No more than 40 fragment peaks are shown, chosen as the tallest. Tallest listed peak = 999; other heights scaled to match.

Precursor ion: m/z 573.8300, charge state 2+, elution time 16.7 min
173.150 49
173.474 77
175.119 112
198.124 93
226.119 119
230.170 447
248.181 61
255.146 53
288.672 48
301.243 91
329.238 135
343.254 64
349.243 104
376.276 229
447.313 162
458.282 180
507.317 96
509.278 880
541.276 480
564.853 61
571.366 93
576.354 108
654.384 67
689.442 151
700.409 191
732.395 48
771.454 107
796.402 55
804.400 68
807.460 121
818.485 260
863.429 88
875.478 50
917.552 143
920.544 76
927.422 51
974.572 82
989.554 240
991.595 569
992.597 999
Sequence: (tmt)-LTLSAC(cam)PR - uncertain, 60% / (tmt)-LMGIAEQR - outside chance, 10% / something unlisted - outside chance, 30%
More than one sequence is compatible with the scan.
Labelled peaks, assuming the first: 175.12 is y1; 804.40 is y7; 343.25 is b1; 875.48 is b6; 255.15 is y2-NH3; 230.17 is cleaved tag

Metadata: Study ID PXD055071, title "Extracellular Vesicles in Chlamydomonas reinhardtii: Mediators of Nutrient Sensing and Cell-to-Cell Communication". Organism(s): Chlamydomonas reinhardtii. Recorded for this sample: material: extracellular vesicles from culture medium. For digestion, trypsin was used. These are HCD spectra acquired on Orbitrap Fusion.